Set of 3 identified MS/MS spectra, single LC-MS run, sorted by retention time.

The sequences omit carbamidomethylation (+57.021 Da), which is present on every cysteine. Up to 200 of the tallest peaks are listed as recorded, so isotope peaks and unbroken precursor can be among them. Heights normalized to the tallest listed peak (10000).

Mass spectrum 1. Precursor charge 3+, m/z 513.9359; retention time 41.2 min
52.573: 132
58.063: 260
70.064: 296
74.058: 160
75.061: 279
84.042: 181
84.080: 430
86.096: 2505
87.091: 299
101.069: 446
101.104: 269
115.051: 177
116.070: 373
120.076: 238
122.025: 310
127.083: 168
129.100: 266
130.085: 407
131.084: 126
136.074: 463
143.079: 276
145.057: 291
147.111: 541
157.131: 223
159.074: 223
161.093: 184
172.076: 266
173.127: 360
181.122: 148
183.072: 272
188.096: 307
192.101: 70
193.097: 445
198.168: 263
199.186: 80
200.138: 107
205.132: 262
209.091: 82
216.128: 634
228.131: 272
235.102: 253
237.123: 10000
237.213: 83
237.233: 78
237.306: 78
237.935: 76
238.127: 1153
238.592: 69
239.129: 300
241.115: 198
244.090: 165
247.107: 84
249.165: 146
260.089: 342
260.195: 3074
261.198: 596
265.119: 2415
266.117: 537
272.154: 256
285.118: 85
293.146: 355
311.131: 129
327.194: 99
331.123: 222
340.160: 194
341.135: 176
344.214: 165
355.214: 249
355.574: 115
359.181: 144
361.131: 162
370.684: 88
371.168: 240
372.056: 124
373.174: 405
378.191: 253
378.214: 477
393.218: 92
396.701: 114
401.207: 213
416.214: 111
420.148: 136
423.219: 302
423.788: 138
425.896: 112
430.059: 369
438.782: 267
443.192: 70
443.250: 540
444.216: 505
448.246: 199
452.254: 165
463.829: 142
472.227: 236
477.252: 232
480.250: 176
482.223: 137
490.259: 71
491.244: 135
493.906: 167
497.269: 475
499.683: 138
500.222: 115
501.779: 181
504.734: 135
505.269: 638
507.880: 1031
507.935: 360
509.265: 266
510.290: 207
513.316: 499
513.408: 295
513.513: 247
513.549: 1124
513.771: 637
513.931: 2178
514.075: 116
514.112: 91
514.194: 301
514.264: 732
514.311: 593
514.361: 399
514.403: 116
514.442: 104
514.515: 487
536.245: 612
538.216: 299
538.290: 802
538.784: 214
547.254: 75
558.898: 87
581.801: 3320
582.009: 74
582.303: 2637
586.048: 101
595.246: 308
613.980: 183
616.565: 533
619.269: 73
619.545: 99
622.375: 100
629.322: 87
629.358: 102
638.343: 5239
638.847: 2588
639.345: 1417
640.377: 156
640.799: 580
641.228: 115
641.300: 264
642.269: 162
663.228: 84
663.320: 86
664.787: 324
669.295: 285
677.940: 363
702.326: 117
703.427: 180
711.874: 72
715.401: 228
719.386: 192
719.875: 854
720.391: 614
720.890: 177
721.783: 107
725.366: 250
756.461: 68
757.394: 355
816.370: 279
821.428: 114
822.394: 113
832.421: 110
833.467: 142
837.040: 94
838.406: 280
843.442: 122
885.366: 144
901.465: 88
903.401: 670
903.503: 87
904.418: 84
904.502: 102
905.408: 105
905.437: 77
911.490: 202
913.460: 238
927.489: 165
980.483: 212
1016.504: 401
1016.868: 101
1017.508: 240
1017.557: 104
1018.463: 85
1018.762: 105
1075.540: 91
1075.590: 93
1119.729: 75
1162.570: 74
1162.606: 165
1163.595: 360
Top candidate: TYISGDALTKDDIK (99%)
Molecular formula: C67H110N16O25
Calculated monoisotopic mass: 1538.7828 Da
Mass error: +2.0 ppm
Matched intensity: 52%
Protein match: Elongation factor 1-beta 1 (L484_022530, W9R533)
Protein positions: 25-38
Assignments:
| m/z | ion |
|---|---|
| 84.08 | imm. K-NH3 |
| 86.10 | imm. L/I |
| 130.09 | y1-NH3 |
| 136.07 | imm. Y |
| 147.11 | y1 |
| 237.12 | a2 |
| 247.11 | b2-H2O |
| 260.09 | internal SGD |
| 260.20 | y2 |
| 261.20 | y2 13C |
| 265.12 | b2 |
| 331.12 | internal SGDA |
| 373.17 | internal ISGD |
| 425.90 | y12^3+ |
| 443.25 | y8-H2O^2+ |
| 452.25 | y8^2+ |
| 480.25 | y13^3+ |
| 490.26 | y4 |
| 507.94 | precursor-H2O^3+ |
| 513.93 | precursor^3+ |
| 538.29 | y10^2+ |
| 581.80 | y11^2+ |
| 582.30 | y11^2+ 13C |
| 619.27 | b6-H2O |
| 638.34 | y12^2+ |
| 638.85 | y12^2+ 13C |
| 639.35 | y12^2+ 13C2 |
| 640.80 | b12^2+ |
| 641.30 | b12^2+ 13C |
| 719.39 | y6 |
| 719.88 | y13^2+ |
| 903.50 | y8 |
| 1162.61 | y11 |

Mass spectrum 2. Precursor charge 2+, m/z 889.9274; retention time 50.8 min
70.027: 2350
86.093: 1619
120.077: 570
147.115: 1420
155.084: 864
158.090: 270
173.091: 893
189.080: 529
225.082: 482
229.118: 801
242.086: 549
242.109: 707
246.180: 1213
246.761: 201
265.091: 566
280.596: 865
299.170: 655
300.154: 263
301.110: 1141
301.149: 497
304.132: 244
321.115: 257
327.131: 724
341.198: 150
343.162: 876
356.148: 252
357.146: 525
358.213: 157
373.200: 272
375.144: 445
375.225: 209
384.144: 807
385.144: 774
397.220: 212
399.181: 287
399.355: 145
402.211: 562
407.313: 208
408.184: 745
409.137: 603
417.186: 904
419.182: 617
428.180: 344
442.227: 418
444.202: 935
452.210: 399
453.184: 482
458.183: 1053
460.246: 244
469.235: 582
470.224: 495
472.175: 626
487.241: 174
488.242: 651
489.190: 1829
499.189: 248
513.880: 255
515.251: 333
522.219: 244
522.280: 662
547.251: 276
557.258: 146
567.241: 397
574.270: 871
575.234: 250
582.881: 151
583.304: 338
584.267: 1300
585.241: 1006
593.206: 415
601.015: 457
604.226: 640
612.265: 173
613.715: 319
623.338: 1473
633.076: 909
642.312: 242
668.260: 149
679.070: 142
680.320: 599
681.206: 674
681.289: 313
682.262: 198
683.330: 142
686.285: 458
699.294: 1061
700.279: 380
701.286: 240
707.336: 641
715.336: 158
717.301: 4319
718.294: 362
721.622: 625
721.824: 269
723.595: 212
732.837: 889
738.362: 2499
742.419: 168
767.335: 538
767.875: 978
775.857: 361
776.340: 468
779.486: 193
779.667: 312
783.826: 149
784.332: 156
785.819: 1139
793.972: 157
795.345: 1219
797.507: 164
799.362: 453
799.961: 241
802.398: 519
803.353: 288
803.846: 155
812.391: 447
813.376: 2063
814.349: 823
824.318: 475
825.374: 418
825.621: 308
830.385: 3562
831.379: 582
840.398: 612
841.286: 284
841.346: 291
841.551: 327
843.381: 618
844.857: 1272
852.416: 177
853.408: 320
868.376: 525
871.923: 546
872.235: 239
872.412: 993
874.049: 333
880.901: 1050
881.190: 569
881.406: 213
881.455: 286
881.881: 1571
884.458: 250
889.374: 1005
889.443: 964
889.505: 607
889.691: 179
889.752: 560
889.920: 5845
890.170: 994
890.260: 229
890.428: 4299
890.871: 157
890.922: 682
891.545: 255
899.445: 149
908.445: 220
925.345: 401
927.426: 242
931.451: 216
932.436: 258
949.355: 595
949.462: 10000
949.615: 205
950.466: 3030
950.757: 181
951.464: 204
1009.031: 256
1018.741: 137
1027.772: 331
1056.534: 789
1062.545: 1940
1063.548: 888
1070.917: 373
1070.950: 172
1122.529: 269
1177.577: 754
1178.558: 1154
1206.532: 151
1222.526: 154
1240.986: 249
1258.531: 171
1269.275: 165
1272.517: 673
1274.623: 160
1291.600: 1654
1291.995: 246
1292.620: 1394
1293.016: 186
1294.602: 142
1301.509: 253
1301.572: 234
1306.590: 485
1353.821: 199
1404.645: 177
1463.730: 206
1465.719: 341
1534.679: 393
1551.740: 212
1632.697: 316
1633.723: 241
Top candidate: LDSTANDIPNDTFEVK (99%)
Molecular formula: C76H119N19O30
Calculated monoisotopic mass: 1777.8370 Da
Mass error: +1.8 ppm
Matched intensity: 41%
Protein match: Protein disulfide-isomerase (L484_013361, W9R743)
Protein positions: 431-446
Assignments:
| m/z | ion |
|---|---|
| 147.12 | y1 |
| 229.12 | b2 |
| 246.18 | y2 |
| 327.13 | internal PND |
| 343.16 | internal NDI |
| 375.23 | y3 |
| 399.18 | b4-H2O |
| 428.18 | internal PNDT |
| 470.22 | b5-H2O |
| 488.24 | b5 |
| 584.27 | b6-H2O |
| 585.24 | b6-NH3 |
| 623.34 | y5 |
| 699.29 | b7-H2O |
| 700.28 | b7-NH3 |
| 701.29 | b7-NH3 13C |
| 717.30 | b7 |
| 738.36 | y6 |
| 775.86 | y14^2+ |
| 802.40 | a8 |
| 812.39 | b8-H2O |
| 830.39 | b8 |
| 852.42 | y7 |
| 889.92 | precursor^2+ |
| 890.43 | precursor^2+ 13C |
| 890.92 | precursor^2+ 13C2 |
| 899.45 | a9 |
| 927.43 | b9 |
| 931.45 | y8-H2O |
| 932.44 | y8-NH3 |
| 949.46 | y8 |
| 950.47 | y8 13C |
| 951.46 | y8 13C2 |
| 1062.55 | y9 |
| 1063.55 | y9 13C |
| 1177.58 | y10 |
| 1291.60 | y11 |
| 1404.65 | b13 |

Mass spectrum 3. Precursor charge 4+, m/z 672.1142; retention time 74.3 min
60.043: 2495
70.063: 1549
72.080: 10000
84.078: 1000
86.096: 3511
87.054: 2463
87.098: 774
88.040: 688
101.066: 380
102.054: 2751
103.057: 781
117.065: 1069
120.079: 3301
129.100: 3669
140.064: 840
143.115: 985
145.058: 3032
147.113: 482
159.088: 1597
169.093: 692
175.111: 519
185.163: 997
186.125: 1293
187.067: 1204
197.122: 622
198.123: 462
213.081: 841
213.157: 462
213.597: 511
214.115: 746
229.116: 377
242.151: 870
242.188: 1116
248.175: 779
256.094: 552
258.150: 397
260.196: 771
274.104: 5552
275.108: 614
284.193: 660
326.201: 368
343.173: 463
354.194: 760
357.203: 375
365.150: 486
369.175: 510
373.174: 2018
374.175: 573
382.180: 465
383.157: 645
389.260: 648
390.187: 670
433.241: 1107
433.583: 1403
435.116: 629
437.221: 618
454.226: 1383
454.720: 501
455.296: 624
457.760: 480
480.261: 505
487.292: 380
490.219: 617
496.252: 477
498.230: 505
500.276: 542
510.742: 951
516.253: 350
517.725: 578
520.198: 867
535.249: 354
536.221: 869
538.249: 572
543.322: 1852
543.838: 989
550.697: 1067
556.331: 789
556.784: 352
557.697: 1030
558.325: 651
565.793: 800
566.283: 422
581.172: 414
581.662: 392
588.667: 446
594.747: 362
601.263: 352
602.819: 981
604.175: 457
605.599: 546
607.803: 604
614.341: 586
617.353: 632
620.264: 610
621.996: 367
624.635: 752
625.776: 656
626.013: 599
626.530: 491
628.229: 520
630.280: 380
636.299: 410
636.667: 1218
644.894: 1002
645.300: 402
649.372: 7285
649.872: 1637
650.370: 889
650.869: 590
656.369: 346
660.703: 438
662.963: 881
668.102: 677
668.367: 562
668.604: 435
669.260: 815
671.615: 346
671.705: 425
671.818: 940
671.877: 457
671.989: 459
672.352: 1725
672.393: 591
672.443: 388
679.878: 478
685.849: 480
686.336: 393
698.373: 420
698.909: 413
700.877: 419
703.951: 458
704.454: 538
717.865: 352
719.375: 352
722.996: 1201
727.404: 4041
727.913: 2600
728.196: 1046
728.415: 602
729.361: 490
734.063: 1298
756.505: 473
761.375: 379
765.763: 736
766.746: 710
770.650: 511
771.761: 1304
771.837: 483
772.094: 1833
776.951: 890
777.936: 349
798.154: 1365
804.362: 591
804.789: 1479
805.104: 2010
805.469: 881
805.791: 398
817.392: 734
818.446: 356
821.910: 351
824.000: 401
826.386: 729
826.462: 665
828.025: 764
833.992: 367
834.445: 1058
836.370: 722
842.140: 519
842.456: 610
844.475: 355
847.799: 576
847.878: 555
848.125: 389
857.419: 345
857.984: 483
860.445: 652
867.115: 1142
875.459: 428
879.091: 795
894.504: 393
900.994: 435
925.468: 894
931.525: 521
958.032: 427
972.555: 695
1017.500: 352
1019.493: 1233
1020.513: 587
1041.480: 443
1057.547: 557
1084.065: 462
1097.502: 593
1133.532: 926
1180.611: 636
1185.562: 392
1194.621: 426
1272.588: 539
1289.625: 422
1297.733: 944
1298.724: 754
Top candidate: SGEVLKFEENVGVPDLKEDQVLIK (99%)
Molecular formula: C120H197N29O40
Calculated monoisotopic mass: 2684.4273 Da
Mass error: +0.2 ppm
Matched intensity: 46%
Assignments:
| m/z | ion |
|---|---|
| 60.04 | a1 |
| 70.06 | imm. P |
| 72.08 | imm. V |
| 86.10 | imm. L/I |
| 87.05 | imm. N |
| 87.10 | imm. L/I 13C |
| 88.04 | imm. D |
| 102.05 | imm. E |
| 117.07 | a2 |
| 120.08 | imm. F |
| 129.10 | y1-H2O |
| 145.06 | b2 |
| 147.11 | y1 |
| 185.16 | internal VL-CO |
| 213.16 | internal VL |
| 229.12 | internal EV |
| 256.09 | b3-H2O |
| 260.20 | y2 |
| 274.10 | b3 |
| 275.11 | b3 13C |
| 369.18 | internal GVPD |
| 373.17 | b4 |
| 374.18 | b4 13C |
| 433.24 | y11^3+ |
| 437.22 | b8-NH3^2+ |
| 520.20 | internal FEEN |
| 543.32 | y9^2+ |
| 607.80 | b11-H2O^2+ |
| 614.34 | b6 |
| 649.37 | y11^2+ |
| 649.87 | y11^2+ 13C |
| 650.37 | y11^2+ 13C2 |
| 650.87 | y11^2+ 13C3 |
| 685.85 | b13-H2O^2+ |
| 686.34 | b13-NH3^2+ |
| 698.91 | y12^2+ |
| 727.40 | y13^2+ |
| 734.06 | y19^3+ |
| 771.76 | y20^3+ |
| 772.09 | y20^3+ 13C |
| 776.95 | y14^2+ |
| 804.79 | y21^3+ |
| 826.46 | y7-H2O |
| 844.48 | y7 |
| 847.80 | y22^3+ |
| 857.42 | b16^2+ |
| 972.56 | y8 |
| 1019.49 | b9 |
| 1133.53 | b10 |
| 1272.59 | b12-NH3 |
| 1289.63 | b12 |
| 1297.73 | y11 |

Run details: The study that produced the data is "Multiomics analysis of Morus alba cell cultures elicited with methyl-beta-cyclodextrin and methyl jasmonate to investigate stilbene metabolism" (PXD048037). Material from Morus alba was analysed. The sample: material: suspension culture cells; extract: total protein, phenol extraction, tryptic digest; time: 72 h. Peptides were generated by digestion with trypsin. Instrument and fragmentation method: 6550 iFunnel Q-TOF LC/MS, CID.